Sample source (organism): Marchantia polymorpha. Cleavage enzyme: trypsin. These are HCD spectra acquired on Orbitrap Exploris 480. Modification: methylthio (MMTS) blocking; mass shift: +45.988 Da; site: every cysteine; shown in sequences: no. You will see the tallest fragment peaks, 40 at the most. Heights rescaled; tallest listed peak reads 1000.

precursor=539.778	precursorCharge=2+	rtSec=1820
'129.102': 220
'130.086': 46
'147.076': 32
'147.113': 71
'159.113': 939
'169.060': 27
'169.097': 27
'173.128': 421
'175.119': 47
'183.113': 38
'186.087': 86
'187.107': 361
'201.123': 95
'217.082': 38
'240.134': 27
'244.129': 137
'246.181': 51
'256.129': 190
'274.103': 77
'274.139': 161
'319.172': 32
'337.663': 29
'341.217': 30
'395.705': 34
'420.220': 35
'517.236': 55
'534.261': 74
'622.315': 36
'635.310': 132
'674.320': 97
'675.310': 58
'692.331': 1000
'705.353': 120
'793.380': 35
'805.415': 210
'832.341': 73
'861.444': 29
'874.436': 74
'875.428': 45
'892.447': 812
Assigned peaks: 175.119 y_1 +R | 319.172 y_3 +GS | 420.220 y_4 +T | 534.261 y_5 +N | 635.310 y_6 +T | 692.331 y_7 +G | 805.415 y_8 +I | 892.447 y_9 +S | 187.107 b_2 +SV | 274.139 b_3 +S | 517.236 y_5-NH3 | 674.320 y_7-H2O | 675.310 y_7-NH3 | 337.663 y_7-H2O++ | 874.436 y_9-H2O | 875.428 y_9-NH3 | 169.097 b_2-H2O | 256.129 b_3-H2O | 159.113 a_2 | 173.128 int(SI-CO) | 183.113 int(SI-H2O) | 201.123 int(SI)
Sequence: SVSIGTNTGSR - 0.99
Modified residues: none; Theoretical neutral mass: 1077.5415 Da; Intensity explained: 81%; Cleavages seen: 8 of 10; Protein: ABC transporter domain-containing protein (AXG93_473s1180, A0A176W2H0); Location: 20-30; Protein's organism: Marchantia polymorpha